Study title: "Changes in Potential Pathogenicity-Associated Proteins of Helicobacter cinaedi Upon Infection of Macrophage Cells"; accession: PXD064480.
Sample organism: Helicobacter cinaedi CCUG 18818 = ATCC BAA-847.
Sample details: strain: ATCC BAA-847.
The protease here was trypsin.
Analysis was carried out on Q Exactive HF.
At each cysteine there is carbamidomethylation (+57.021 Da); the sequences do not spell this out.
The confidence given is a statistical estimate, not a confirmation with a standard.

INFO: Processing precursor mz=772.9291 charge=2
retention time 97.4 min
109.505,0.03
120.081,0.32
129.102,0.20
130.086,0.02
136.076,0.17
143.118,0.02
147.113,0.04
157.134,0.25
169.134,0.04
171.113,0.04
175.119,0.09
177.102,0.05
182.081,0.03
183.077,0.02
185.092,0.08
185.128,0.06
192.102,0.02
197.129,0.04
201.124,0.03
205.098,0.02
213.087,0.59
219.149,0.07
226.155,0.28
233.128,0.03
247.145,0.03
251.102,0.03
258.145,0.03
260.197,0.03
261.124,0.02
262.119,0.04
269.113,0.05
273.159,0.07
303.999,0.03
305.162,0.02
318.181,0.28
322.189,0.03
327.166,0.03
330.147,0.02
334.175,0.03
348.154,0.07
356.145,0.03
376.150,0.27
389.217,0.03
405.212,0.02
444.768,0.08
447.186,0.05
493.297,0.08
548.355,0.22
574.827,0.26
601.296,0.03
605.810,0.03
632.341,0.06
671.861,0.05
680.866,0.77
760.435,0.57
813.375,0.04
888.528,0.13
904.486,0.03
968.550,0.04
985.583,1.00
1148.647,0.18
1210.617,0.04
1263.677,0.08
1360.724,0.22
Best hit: AIPDYPKPDIIFR - very high, 99%
Modifications: none | Calculated monoisotopic mass: 1543.8399 Da | Precursor mass error: +2.4 ppm | Matched intensity: 78% | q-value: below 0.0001 | Source protein: Adenine phosphoribosyltransferase (apt, A0AAI8QFU2) | Location: 15-27 | Taxon: Helicobacter cinaedi | Neutral mass: 1543.844 Da | Residues whose order the peaks leave open: A1-I2, P8-D9
Peak labels: 120.081: imm(F), 136.076: imm(Y), 157.134: a2, 175.119: y1, 185.092: internal-PD-CO, 185.128: b2, 213.087: internal-PD, 226.155: internal-PK, 233.128: internal-YP-CO, 261.124: internal-YP, 305.162: y2-NH3, 322.189: y2, 376.150: internal-PDY, 389.217: internal-YPK, 444.768: y7++, 493.297: y8++, 548.355: y4, 574.827: y9++, 601.296: internal-PDYPK, 632.341: y10++, 671.861: y11-H2O++, 680.866: y11++, 760.435: y6, 888.528: y7, 968.550: y8-NH3, 985.583: y8, 1148.647: y9, 1263.677: y10, 1360.724: y11